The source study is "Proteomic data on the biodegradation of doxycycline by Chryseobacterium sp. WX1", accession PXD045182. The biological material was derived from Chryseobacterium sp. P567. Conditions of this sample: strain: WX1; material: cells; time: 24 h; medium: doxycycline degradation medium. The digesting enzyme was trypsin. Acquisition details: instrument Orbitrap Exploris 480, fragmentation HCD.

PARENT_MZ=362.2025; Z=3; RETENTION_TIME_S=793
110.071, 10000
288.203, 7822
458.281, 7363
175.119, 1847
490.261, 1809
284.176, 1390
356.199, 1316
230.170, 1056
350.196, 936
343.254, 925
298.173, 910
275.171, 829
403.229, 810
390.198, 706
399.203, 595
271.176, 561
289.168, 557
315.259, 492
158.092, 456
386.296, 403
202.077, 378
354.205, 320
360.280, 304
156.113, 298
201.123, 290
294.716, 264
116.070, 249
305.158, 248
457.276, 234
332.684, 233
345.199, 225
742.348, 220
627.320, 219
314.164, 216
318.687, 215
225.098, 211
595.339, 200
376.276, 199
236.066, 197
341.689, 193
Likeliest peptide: [+229.1629]-IDHSDIR - 99%
Calculated monoisotopic mass: 1083.5876 Da
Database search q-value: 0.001
Neutral mass: 1083.586 Da
Order not shown by the fragments: none
Explained peaks: 110.071 = imm(H); 288.203 = y2; 458.281 = b2; 175.119 = y1; 490.261 = y4; 356.199 = p-H2O+++; 230.170 = intact tag; 343.254 = b1; 298.173 = b3++; 403.229 = y3; 390.198 = b5-H2O++; 399.203 = b5++; 271.176 = y2-NH3; 289.168 = b3-H2O++; 315.259 = a1; 158.092 = y1-NH3; 305.158 = y5-H2O++; 332.684 = b4-H2O++; 742.348 = y6; 627.320 = y5; 314.164 = y5++; 225.098 = internal HS; 595.339 = b3; 341.689 = b4++